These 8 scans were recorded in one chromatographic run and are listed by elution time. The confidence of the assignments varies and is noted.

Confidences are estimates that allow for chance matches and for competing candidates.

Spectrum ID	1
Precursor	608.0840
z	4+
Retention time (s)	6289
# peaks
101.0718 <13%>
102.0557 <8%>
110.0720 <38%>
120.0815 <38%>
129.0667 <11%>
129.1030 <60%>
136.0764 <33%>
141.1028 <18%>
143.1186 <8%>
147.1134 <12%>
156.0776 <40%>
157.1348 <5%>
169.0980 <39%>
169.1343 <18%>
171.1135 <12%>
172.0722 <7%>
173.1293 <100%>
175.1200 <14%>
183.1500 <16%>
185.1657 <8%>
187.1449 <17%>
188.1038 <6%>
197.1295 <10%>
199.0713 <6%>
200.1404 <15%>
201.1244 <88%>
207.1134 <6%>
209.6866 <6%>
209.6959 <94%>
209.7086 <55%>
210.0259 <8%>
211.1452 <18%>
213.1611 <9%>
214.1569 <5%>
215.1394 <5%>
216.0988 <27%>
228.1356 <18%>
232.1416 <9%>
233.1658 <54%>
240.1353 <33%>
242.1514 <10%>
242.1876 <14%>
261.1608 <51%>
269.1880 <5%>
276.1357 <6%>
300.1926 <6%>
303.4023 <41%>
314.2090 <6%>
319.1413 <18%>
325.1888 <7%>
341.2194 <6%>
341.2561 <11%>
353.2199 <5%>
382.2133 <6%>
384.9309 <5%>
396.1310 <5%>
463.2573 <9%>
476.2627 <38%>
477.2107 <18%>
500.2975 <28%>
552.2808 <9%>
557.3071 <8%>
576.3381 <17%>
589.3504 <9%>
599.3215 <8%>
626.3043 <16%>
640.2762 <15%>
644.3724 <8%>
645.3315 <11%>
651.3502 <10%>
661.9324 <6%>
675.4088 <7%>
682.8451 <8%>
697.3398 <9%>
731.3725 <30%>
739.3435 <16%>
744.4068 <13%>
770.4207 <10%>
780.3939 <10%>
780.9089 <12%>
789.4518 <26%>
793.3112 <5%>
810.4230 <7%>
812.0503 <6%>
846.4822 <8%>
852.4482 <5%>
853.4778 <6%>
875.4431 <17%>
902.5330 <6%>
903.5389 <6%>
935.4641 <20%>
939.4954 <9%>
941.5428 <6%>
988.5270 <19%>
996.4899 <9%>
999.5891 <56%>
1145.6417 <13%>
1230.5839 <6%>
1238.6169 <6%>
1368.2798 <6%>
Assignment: TVIPAAPLVHTVHSAPVVYSAYH (90%)
Formula: C114H173N29O30
Precursor error: +6.8 ppm
Peak identities: {"173.13": "a2", "201.12": "b2", "156.08": "y1", "110.07": "immonium H", "240.14": "int(PAA)", "136.08": "immonium Y", "935.46": "y8", "477.21": "y4", "319.14": "y2", "739.34": "y6", "640.28": "y5", "1230.58": "y11", "314.21": "b3", "353.22": "int(IPAA)"}

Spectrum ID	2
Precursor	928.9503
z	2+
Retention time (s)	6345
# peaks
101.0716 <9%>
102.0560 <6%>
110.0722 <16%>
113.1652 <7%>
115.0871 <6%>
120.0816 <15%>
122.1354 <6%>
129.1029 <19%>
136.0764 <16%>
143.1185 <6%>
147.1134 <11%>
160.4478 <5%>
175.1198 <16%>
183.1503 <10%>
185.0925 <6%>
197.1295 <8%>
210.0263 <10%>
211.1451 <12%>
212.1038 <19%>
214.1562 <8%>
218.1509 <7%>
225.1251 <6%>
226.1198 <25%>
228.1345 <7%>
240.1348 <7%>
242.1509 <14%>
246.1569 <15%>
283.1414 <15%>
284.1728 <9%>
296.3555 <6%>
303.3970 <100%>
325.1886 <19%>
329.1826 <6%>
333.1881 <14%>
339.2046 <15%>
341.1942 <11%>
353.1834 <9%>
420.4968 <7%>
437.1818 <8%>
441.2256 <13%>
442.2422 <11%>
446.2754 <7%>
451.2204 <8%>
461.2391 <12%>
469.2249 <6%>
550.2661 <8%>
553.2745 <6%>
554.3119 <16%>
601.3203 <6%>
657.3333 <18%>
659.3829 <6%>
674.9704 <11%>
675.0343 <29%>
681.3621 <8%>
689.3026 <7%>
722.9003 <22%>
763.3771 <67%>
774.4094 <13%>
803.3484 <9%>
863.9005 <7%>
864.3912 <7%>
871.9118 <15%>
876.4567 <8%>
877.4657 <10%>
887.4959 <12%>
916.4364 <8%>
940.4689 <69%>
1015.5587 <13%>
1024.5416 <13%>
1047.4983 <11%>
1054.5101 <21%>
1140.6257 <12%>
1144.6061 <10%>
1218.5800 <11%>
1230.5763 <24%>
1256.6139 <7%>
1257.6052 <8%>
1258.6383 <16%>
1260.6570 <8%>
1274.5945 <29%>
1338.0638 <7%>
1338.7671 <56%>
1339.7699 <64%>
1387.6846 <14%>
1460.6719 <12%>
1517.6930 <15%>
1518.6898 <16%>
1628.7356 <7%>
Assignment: IPQGWGYNPWSQTGHK via the M+1 peak (99%)
Formula: C86H118N24O23
From protein: HL04814p (slf, Q8SZK9)
Organism: Drosophila melanogaster
Peak identities: {"940.47": "y8", "1274.59": "y11", "1054.51": "y9", "129.10": "y1-H2O", "657.33": "y6", "136.08": "immonium Y", "1518.69": "y13 isotope", "110.07": "immonium H", "283.14": "int(PQG)", "871.91": "y15^2", "1517.69": "y13", "339.20": "b3", "211.15": "b2", "1460.67": "y12", "341.19": "y3", "147.11": "y1", "442.24": "y4", "183.15": "a2", "284.17": "y2", "101.07": "immonium Q", "916.44": "b8", "689.30": "int(PQGWGY)", "1628.74": "y14-NH3", "553.27": "y5-NH3"}

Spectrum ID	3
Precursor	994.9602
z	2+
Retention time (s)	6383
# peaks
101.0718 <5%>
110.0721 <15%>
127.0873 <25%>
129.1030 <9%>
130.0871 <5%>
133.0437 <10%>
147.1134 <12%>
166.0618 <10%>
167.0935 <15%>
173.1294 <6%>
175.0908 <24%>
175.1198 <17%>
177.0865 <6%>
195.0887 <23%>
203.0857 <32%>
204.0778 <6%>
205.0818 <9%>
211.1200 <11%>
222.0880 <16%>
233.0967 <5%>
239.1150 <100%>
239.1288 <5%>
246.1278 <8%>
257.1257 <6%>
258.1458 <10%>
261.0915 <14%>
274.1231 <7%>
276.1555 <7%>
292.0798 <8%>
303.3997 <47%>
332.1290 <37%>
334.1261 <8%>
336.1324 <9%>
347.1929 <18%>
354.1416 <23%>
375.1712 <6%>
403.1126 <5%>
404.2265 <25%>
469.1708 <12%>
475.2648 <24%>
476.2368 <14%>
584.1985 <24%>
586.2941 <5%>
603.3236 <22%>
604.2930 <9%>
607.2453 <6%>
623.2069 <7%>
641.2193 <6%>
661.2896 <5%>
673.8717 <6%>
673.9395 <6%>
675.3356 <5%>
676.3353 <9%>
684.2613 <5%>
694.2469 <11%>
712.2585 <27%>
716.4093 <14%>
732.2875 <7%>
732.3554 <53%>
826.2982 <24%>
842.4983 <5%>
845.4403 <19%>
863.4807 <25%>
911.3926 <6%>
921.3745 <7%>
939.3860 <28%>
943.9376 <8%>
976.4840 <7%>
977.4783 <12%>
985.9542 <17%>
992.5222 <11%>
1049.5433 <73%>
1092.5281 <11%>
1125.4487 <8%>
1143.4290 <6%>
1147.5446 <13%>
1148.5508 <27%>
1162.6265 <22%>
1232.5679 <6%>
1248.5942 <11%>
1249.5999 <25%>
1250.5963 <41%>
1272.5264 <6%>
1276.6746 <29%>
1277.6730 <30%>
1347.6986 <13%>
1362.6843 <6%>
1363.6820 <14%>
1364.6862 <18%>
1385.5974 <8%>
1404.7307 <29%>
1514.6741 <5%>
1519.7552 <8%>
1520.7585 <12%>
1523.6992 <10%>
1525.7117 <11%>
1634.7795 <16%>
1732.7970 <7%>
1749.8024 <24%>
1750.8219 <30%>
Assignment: THDDDGANLGEFLQAGATR via the M+1 peak (99%)
Formula: C82H126N26O32
From protein: Carboxypeptidase (anon-WO02059370.13, Q9VDT5)
Organism: Drosophila melanogaster
Peak identities: {"239.12": "b2", "1049.54": "y10", "1277.67": "y12 isotope", "1404.73": "y14", "1276.67": "y12", "939.39": "b9", "712.26": "b7", "404.23": "y4", "863.48": "y8", "584.20": "b5", "1749.80": "y17", "475.26": "y5", "826.30": "b8", "354.14": "b3", "1162.63": "y11", "603.32": "y6", "985.95": "precursor-NH3^2", "175.12": "y1", "1634.78": "y16", "110.07": "immonium H", "716.41": "y7", "1347.70": "y13", "469.17": "b4", "1520.76": "y15 isotope", "992.52": "y9", "211.12": "a2", "694.25": "b7-H2O", "336.13": "b3-H2O", "1519.76": "y15", "1125.45": "b11", "943.94": "y18^2", "1385.60": "b13", "623.21": "b6-H2O", "1732.80": "y17-NH3", "921.37": "b9-H2O", "641.22": "b6", "1272.53": "b12", "257.13": "int(QAG)", "911.39": "a9", "586.29": "y6-NH3", "101.07": "immonium Q", "684.26": "a7", "403.11": "int(DDDG)"}

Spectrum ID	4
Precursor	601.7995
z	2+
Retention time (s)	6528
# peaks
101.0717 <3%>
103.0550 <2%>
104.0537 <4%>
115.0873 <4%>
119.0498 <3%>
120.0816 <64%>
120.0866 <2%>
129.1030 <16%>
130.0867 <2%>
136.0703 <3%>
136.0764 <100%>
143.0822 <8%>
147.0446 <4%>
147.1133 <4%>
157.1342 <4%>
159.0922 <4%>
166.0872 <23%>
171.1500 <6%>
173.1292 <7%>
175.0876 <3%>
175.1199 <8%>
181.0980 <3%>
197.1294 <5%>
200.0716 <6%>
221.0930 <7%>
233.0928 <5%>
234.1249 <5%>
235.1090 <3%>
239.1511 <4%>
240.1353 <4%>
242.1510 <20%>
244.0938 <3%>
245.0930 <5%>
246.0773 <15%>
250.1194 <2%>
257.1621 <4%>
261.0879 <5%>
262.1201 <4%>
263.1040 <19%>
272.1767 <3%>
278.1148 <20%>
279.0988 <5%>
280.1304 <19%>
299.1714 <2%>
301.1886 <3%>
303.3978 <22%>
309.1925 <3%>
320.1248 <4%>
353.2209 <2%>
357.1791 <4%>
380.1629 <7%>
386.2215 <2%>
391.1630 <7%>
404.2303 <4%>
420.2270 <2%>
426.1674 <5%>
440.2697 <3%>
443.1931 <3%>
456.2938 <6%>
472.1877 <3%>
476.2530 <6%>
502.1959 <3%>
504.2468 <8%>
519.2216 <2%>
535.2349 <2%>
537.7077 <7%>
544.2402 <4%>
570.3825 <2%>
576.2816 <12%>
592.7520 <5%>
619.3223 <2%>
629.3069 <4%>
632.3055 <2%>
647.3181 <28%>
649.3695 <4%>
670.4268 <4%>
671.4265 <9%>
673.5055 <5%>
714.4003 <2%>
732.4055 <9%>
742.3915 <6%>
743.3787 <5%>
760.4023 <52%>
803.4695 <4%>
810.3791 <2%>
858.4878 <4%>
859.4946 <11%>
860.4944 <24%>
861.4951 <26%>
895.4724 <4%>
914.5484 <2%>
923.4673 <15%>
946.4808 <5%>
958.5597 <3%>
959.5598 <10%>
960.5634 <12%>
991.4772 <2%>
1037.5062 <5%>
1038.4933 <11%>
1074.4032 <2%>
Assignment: KQFGDAIYNF (99%)
Formula: C57H79N13O16
Precursor error: +6.4 ppm
Peak identities: {"136.08": "immonium Y", "120.08": "immonium F", "760.40": "b7", "647.32": "b6", "166.09": "y1", "278.11": "int(YN)", "263.10": "y2-NH3", "280.13": "y2", "923.47": "b8", "576.28": "b5", "732.41": "a7", "391.16": "int(FGDA)", "742.39": "b7-H2O", "743.38": "b7-NH3", "1037.51": "b9", "426.17": "y3-NH3", "262.12": "y2-H2O", "257.16": "b2", "357.18": "int(GDAI)", "320.12": "int(FGD)", "404.23": "b3", "240.14": "b2-NH3", "629.31": "b6-H2O", "239.15": "b2-H2O", "895.47": "a8", "443.19": "y3", "244.09": "int(GDA)", "101.07": "immonium Q", "619.32": "a6", "250.12": "int(YN-CO)", "386.22": "b3-H2O"}

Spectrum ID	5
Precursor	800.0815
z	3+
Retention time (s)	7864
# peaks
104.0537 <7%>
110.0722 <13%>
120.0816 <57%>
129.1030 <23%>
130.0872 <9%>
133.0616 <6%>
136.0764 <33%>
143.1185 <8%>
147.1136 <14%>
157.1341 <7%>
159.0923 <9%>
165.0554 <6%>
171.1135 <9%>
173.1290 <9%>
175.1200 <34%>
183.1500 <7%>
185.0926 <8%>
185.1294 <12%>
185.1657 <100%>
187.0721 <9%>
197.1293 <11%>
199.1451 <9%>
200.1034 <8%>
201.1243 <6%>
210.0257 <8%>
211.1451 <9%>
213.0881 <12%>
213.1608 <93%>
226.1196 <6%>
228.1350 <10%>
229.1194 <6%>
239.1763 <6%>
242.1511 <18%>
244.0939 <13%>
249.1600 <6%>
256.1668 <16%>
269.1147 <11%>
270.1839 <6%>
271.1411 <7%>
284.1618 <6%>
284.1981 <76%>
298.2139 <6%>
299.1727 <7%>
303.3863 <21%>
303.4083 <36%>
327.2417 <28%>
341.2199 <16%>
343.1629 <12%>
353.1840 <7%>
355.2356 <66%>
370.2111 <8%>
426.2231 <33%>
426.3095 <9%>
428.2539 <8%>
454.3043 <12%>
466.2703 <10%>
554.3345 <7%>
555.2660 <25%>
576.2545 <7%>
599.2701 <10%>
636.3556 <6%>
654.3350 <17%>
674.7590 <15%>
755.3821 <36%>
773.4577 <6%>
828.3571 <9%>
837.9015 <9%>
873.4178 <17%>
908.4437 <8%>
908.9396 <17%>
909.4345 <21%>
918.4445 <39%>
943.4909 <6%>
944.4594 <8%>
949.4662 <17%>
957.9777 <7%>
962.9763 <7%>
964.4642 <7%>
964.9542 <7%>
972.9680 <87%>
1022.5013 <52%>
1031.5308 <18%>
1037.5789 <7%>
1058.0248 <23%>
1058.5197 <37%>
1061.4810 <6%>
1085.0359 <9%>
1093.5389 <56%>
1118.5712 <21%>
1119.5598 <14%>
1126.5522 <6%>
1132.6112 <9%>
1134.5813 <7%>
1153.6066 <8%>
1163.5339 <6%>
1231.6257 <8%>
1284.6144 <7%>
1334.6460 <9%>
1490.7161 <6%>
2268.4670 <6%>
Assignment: unassigned

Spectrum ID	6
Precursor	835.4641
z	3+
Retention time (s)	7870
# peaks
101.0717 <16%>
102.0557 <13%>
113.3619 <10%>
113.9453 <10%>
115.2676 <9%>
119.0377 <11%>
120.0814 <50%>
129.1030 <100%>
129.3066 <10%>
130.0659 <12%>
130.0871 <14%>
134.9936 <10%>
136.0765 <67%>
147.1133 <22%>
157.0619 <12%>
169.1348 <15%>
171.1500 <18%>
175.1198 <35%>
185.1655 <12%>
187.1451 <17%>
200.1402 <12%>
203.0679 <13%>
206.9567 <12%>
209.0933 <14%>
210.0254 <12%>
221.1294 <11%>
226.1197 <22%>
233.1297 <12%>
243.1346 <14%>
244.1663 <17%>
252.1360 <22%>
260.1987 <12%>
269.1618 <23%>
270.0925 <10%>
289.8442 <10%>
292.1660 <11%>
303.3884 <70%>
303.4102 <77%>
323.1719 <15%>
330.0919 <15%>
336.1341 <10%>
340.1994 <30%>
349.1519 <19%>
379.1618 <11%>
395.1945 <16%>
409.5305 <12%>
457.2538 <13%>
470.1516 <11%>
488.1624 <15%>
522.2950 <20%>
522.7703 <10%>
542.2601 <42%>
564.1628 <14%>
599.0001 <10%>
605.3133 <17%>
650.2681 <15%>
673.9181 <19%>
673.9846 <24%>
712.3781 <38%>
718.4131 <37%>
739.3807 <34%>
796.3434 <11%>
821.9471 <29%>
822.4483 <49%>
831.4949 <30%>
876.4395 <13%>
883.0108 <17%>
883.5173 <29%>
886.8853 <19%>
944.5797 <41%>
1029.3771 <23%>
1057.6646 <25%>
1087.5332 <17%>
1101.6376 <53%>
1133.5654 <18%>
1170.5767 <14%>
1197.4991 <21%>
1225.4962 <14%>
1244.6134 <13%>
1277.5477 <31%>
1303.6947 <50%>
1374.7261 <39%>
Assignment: YKGYQVPPAEIEALLLTNDKIK via the M+1 peak (90%)
Formula: C116H187N27O34
From protein: Luciferin 4-monooxygenase (Dmel\CG6178, Q9VCC6)
Organism: Drosophila melanogaster
Peak identities: {"129.10": "y1-H2O", "136.08": "immonium Y", "944.58": "y8", "718.41": "y6", "739.38": "b6", "831.49": "y7", "883.52": "y16^2 isotope", "1057.66": "y9", "147.11": "y1", "1133.57": "b10", "883.01": "y16^2", "101.07": "immonium Q", "130.09": "y1-NH3", "102.06": "immonium E", "260.20": "y2", "292.17": "b2"}

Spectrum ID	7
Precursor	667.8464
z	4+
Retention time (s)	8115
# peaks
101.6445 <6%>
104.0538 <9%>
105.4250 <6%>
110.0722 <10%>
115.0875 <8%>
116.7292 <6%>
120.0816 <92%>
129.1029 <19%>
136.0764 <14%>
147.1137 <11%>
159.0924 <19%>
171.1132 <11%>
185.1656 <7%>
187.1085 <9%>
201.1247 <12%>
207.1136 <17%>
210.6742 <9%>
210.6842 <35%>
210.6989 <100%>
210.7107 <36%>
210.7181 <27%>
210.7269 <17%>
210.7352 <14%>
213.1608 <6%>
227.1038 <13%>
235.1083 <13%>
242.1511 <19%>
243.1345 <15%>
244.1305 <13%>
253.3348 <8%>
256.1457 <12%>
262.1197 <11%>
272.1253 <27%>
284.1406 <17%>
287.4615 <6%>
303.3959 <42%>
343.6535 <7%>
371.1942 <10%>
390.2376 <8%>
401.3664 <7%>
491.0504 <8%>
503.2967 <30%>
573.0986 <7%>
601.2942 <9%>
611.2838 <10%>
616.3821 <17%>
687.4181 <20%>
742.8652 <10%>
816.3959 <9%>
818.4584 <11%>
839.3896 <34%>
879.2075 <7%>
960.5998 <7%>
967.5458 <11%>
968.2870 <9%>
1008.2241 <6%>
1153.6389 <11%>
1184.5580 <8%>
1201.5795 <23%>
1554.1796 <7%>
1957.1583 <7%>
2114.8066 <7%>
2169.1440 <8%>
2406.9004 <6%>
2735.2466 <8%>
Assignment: VTHSDALDIAFNTESVTSYLIDKK via the M+1 peak (85%)
Formula: C118H187N29O41
From protein: leucine--tRNA ligase (LeuRS-m, Q9VZ82)
Organism: Drosophila melanogaster
Peak identities: {"120.08": "immonium F", "839.39": "b8", "129.10": "y1-H2O", "136.08": "immonium Y", "201.12": "b2", "967.55": "y8", "147.11": "y1", "1153.64": "y10", "110.07": "immonium H", "611.28": "b6", "187.11": "y3-NH3^2", "390.24": "y3"}

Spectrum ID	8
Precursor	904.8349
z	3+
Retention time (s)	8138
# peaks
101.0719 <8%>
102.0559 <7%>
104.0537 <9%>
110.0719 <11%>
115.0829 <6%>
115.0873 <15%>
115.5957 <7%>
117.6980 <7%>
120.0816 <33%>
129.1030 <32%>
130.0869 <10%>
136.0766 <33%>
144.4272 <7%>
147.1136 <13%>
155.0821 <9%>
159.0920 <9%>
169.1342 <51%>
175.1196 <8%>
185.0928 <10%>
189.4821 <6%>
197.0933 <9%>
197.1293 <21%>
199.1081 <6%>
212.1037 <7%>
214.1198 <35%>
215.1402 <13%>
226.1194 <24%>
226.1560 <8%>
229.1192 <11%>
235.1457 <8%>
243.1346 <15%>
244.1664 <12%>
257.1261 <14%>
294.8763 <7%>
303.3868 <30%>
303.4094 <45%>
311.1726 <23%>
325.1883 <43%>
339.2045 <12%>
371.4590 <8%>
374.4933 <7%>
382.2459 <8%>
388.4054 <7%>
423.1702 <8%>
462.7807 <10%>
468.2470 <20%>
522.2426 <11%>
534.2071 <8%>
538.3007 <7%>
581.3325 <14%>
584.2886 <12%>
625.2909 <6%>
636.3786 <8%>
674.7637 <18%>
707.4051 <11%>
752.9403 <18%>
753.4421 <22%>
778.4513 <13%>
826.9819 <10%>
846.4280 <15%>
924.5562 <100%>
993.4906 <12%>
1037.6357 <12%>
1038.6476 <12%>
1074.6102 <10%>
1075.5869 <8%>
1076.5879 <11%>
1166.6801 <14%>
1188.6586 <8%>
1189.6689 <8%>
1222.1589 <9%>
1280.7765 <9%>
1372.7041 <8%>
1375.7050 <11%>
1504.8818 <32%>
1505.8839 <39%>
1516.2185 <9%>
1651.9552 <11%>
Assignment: VNPVQGAMYVFPQIEIPPKAIEAAK via the M+2 peak (90%)
Formula: C126H200N30O34S
From protein: alanine transaminase (Alat, Q9VYD9)
Organism: Drosophila melanogaster
Peak identities: {"924.56": "y9", "325.19": "int(PVQ)", "1505.88": "y14 isotope", "214.12": "b2", "136.08": "immonium Y", "120.08": "immonium F", "129.10": "y1-H2O", "1504.88": "y14", "311.17": "b3", "753.44": "y14^2 isotope", "468.25": "int(PQIE)", "752.94": "y14^2", "257.13": "int(QGA)", "581.33": "int(PQIEI)", "1166.68": "y11", "147.11": "y1", "584.29": "int(PVQGAM)", "1038.65": "y10 isotope", "1037.64": "y10", "339.20": "int(PQI)", "1651.96": "y15", "462.78": "y9^2", "130.09": "y1-NH3", "197.09": "b2-NH3", "104.05": "immonium M", "423.17": "int(GAMY)", "101.07": "immonium Q", "636.38": "int(PPKAIE)", "538.30": "b5", "102.06": "immonium E"}

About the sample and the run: The specimen is from Drosophila melanogaster. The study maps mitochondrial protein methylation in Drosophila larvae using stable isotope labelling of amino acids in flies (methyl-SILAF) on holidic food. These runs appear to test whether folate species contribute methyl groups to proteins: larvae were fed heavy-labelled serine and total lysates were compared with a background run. The peptides result from digestion with trypsin. Fragmented by HCD.